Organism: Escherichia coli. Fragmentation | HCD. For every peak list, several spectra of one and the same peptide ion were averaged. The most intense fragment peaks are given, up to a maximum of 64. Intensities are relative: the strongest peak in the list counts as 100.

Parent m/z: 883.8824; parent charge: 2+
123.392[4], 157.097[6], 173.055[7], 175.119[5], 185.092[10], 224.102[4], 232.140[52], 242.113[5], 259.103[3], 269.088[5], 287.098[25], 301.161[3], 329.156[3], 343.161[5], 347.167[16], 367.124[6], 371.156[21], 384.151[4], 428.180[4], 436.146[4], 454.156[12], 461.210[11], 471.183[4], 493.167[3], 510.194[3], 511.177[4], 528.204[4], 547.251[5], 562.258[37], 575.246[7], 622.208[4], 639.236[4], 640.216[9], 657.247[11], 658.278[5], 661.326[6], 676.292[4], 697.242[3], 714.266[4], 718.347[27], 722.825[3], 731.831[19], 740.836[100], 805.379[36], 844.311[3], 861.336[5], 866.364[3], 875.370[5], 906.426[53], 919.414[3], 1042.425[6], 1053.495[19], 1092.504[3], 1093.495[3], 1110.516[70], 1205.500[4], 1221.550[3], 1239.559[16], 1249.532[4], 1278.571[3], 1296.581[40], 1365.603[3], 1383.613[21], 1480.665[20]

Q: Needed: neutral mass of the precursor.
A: 1765.750 Da, from (m/z − 1.00728) × 2.

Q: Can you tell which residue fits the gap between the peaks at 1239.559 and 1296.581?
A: Gap: 57.022 | Match: glycine (G) | Residue mass: 57.021

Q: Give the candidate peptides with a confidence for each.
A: N(+0.98)GNPSGEGFTSGVTNN(+0.98)GR (prob. 0.90); else NGN(+0.98)PSGEGFTSGVTNN(+0.98)GR (prob. 0.10)
Same sequence; the site is what is uncertain.

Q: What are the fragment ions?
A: 157.097: internal GV, 173.055: b2+, 175.119: y1+, 185.092: internal PS, 224.102: internal PSG-H2O, 232.140: y2+, 242.113: internal PSG, 259.103: a3+, 269.088: b3-H2O+, 287.098: b3+, 329.156: y3-H2O+, 347.167: y3+, 367.124: b4-NH3+, 371.156: internal PSGE, 384.151: b4+, 428.180: internal PSGEG, 454.156: b5-NH3+, 461.210: y4+, 471.183: b5+, 510.194: b6-H2O+, 511.177: b6-NH3+, 528.204: b6+, 547.251: y11-NH3++, 562.258: y5+, 575.246: internal PSGEGF, 639.236: b7-H2O+, 640.216: b7-NH3+, 657.247: b7+, 661.326: y6+, 697.242: b8-NH3+, 714.266: b8+, 718.347: y7+, 731.831: y15-H2O++, 740.836: y15++, 805.379: y8+, 844.311: b9-NH3+, 861.336: b9+, 875.370: parent-NH3++, 906.426: y9+, 1053.495: y10+, 1092.504: y11-H2O+, 1093.495: y11-NH3+, 1110.516: y11+, 1205.500: b13+, 1221.550: y12-H2O+, 1239.559: y12+, 1278.571: y13-H2O+, 1296.581: y13+, 1365.603: y14-H2O+, 1383.613: y14+, 1480.665: y15+

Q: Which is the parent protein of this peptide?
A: Outer membrane porin C (ompC, P06996), residues 174 to 191.

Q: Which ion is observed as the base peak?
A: That peak, m/z 740.836, is y15++: the last 15 residues (PSGEGFTSGVTNNGR), charge 2+.

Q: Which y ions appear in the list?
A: y1, y2, y3, y4, y5, y6, y7, y8, y9, y10, y11, y12, y13, y14 and y15.